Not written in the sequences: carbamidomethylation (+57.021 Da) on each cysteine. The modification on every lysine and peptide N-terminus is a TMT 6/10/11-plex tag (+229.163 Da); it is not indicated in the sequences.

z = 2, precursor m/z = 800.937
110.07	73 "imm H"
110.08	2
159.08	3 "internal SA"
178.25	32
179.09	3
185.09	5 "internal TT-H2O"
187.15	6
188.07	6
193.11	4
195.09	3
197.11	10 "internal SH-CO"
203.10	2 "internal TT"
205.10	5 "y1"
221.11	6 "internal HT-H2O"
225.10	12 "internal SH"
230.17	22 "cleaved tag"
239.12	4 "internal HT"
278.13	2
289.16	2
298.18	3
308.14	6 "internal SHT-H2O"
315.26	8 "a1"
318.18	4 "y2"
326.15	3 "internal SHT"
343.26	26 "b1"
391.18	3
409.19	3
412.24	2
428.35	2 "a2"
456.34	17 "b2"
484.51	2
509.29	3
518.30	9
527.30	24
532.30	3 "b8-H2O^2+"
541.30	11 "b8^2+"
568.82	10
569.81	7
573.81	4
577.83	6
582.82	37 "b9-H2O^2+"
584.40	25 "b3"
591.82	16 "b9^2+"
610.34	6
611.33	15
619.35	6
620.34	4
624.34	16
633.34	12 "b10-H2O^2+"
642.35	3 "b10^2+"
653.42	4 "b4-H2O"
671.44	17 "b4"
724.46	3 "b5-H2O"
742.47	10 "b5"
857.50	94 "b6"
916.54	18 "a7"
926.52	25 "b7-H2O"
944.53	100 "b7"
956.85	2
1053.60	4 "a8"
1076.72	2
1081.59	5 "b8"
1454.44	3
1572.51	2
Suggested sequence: ILQSADSHTTIW (99%)
Modified residues: only the fixed ones | Elemental formula: C69[13C]4H114N17[15N]O22 | Calculated monoisotopic mass: 1599.8460 Da | Intensity explained: 75% | Bond coverage: 11 of 11 | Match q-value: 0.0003 | Taxon: Desulfitobacterium hafniense | Order taken from the database: none

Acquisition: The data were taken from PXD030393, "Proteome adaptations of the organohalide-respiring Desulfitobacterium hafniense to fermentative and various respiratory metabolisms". The sample analysed here came from Desulfitobacterium hafniense DCB-2. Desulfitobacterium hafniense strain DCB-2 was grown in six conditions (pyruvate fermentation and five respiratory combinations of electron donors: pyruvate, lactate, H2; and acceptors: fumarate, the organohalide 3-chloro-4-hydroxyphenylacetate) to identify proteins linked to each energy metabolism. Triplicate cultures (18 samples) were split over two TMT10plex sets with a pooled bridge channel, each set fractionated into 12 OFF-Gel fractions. Recorded for this sample: strain: DCB-2; material: cells; extract: OFF-Gel peptide fraction; fraction: 04. Enzyme used for proteolysis: trypsin. The fragmentation method was HCD, and the measurements were made on Orbitrap Fusion Lumos.